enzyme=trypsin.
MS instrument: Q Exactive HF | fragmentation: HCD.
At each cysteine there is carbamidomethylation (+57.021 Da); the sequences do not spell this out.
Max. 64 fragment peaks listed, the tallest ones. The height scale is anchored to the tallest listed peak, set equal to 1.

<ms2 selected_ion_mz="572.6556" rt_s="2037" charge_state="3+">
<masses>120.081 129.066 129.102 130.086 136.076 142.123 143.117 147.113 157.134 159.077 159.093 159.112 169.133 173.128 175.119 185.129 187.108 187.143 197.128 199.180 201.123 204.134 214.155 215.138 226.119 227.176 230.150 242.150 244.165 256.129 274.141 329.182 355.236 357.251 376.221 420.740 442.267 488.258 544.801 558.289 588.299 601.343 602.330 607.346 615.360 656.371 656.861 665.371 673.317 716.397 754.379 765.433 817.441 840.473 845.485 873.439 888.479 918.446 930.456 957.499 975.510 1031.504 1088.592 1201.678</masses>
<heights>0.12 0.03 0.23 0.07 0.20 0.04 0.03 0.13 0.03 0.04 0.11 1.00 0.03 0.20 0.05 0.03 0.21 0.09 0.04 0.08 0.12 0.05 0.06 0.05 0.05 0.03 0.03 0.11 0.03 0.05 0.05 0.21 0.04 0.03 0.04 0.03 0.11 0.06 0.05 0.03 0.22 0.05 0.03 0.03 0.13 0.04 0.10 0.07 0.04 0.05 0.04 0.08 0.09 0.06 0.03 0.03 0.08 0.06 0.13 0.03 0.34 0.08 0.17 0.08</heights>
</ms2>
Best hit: SVSLQLISATKPDATGK
Conf.: 0.99
Chemical formula: C74H130N20O26; Mass error: -0.9 ppm; Share of listed intensity explained: 72%; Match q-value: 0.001
Identified fragments: 129.10 y1-H2O, 130.09 y1-NH3, 147.11 y1, 159.08 internal-SA, 159.11 a2, 173.13 internal-SL-CO, 187.11 b2, 199.18 internal-LI-CO, 201.12 internal-SL, 204.13 y2, 214.16 internal-LQ-CO, 227.18 internal-LI, 230.15 internal-TK, 242.15 internal-LQ, 256.13 b3-H2O, 274.14 b3, 329.18 internal-SLQ, 355.24 internal-LQL, 376.22 y4, 442.27 internal-SLQL, 488.26 y10 2+, 544.80 y11 2+, 588.30 y6, 601.34 y12 2+, 656.37 y13-H2O 2+, 656.86 y13-NH3 2+, 665.37 y13 2+, 716.40 y7, 765.43 y15 2+, 817.44 y8, 888.48 y9, 957.50 y10-H2O, 975.51 y10, 1088.59 y11, 1201.68 y12